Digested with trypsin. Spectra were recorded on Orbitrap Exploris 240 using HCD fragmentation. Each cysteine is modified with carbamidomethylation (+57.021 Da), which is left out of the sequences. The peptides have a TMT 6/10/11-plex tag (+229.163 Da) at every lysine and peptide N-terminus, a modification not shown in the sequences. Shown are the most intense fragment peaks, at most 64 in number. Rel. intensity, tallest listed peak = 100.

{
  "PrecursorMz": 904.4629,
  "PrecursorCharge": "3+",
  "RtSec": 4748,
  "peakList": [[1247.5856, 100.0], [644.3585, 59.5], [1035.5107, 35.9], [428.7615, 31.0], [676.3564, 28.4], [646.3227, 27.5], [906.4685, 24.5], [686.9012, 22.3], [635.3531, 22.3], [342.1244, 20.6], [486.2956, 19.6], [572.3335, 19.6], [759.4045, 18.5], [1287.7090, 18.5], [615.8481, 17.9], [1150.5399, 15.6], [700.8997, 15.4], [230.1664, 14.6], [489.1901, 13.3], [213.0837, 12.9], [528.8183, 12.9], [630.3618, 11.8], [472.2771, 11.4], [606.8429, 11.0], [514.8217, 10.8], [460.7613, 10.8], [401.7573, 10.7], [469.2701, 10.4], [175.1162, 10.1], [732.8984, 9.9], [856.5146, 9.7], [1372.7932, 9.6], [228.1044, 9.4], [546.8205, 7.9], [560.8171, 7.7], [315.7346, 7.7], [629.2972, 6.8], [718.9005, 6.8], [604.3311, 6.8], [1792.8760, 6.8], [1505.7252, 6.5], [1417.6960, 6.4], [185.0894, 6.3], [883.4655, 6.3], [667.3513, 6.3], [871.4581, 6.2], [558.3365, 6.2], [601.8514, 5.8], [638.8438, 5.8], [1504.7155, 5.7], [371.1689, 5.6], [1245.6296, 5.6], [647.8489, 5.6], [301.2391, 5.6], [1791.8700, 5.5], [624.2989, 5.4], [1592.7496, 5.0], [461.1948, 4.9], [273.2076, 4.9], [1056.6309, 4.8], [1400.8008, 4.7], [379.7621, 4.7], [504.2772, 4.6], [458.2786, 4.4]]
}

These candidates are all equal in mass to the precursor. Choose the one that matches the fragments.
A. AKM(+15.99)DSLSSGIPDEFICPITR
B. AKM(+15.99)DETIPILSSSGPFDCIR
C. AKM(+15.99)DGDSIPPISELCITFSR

AKM(+15.99)DSLSSGIPDEFICPITR, candidate A.

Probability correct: 0.99
Fragment matches:
mz,ion
175.1162,y1+
486.2956,y4+
646.3227,y5+
759.4045,y6+
906.4685,y7+
1035.5107,y8+
1150.5399,y9+
1247.5856,y10+
624.2989,y10++
1417.6960,y12+
1504.7155,y13+
1791.8700,y16+
460.7613,b4++
504.2772,b5++
560.8171,b6++
604.3311,b7++
647.8489,b8++
676.3564,b9++
732.8984,b10++
469.2701,y4-NH3+
629.2972,y5-NH3+
856.5146,b4-CH4SO+
1056.6309,b6-CH4SO+
638.8438,b8-H2O++
1287.7090,b9-CH4SO+
667.3513,b9-H2O++
1400.8008,b10-CH4SO+
273.2076,a1+
185.0894,internal PD-CO
213.0837,internal PD
342.1244,internal PDE
371.1689,internal ICP
489.1901,internal PDEF
230.1664,whole tag
1505.7252,y13+ isotope
1792.8760,y16+ isotope